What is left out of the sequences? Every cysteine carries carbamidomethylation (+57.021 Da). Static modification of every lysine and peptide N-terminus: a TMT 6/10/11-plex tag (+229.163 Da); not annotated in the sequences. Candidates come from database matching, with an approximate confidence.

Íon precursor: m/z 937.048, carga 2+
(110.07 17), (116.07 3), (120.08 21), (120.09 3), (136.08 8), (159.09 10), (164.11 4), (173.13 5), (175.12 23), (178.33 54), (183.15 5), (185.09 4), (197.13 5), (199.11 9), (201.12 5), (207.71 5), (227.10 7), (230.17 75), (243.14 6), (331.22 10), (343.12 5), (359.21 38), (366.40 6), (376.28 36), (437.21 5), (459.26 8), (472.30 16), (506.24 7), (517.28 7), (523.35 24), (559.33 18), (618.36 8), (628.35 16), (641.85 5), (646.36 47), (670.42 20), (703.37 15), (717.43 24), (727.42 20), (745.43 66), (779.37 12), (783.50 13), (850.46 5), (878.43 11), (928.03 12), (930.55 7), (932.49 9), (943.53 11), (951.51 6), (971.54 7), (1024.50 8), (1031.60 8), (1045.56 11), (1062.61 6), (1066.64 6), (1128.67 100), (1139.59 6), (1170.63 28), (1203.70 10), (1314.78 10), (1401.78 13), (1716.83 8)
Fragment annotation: y1 +K = 376.28, y2 +F = 523.35, y3 +F = 670.42, y4 +L = 783.50, y6 +TF = 1031.60, y7 +P = 1128.67, y9 +SV = 1314.78, b1 +E = 359.21, b2 +I = 472.30, b3 +S = 559.33, b4 +S = 646.36, b5 +V = 745.43, b7 +PT = 943.53, b4-H2O = 628.35, b5-H2O = 727.42, a1 = 331.22, a4 = 618.36, a5 = 717.43, internal-IS-CO = 173.13, internal-VP = 197.13, internal-PT = 199.11, internal-IS = 201.12, internal-PTFL = 459.26, imm. F = 120.08, whole tag = 230.17
Possible sequences:
1. EISSVPTFLFFK [near certain]
Modified residues: only the fixed ones | Backbone bonds with an ion: 11 of 11 | Source protein: Glutaredoxin-3 (GLRX3, O76003) | Position in protein: 81-92 | Protein's organism: Homo sapiens | Stretches of unproven order: none

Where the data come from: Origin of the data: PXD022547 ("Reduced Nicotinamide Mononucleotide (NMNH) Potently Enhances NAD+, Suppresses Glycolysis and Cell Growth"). The sample derives from Homo sapiens. The digesting enzyme was trypsin. For these measurements the instrument was Orbitrap Fusion Lumos and fragmentation was done by HCD.